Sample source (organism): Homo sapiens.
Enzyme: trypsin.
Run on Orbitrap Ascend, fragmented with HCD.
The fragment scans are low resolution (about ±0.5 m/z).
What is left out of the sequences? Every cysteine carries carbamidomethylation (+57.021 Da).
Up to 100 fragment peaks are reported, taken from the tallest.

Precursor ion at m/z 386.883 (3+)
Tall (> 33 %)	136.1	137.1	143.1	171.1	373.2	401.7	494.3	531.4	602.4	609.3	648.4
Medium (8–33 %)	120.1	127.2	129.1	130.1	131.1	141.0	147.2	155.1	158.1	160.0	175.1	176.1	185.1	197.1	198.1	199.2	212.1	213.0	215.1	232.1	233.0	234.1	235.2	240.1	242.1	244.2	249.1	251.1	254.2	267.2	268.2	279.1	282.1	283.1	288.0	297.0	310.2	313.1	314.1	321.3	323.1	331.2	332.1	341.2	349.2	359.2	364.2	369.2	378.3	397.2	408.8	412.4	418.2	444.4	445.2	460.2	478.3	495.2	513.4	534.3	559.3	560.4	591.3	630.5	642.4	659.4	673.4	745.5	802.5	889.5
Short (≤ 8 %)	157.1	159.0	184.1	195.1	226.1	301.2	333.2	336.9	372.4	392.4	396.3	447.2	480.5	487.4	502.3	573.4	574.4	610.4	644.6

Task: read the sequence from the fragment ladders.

The precursor ion (m/z 386.883, charge 3+) has a neutral mass of 1157.627 Da.

The y ladder begins at 19.018 (water plus a proton) and is read from the C-terminus:
y ion 155.1: +136.1 = residues left unassigned
y ion 212.1: +57.0 = G
y ion 349.2: +137.1 = H
y ion 478.3: +129.1 = E
y ion 591.3: +113.0 = L/I
y ion 648.4: +57.1 = G
y ion 745.5: +97.1 = P
y ion 802.5: +57.0 = G
y ion 889.5: +87.0 = S
Delta (MH+ - last y): 269.1 = a gap (could be L/I + R, in either order)

Partial sequence: <gap 269.1>SGPGLEHG<gap 136.1>. Each L may be isoleucine.

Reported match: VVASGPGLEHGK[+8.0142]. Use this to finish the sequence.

VVA weighs 269.174, for the gap of 269.1.
K[+8.0142] weighs 136.109, for the gap of 136.1.
Calculated mass 1157.628 Da; observed 1157.627 Da.

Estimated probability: 99%
Fragment matches: 155.1 -> y1; 171.1 -> a2; 195.1 -> y2-NH3; 199.2 -> b2; 212.1 -> y2; 331.2 -> y3-H2O; 341.2 -> b8++; 349.2 -> y3; 373.2 -> y7++; 396.3 -> b5-H2O; 401.7 -> y8++; 445.2 -> y9++; 460.2 -> y4-H2O; 478.3 -> y4; 573.4 -> y5-H2O; 574.4 -> y5-NH3; 591.3 -> y5; 648.4 -> y6; 745.5 -> y7; 802.5 -> y8; 889.5 -> y9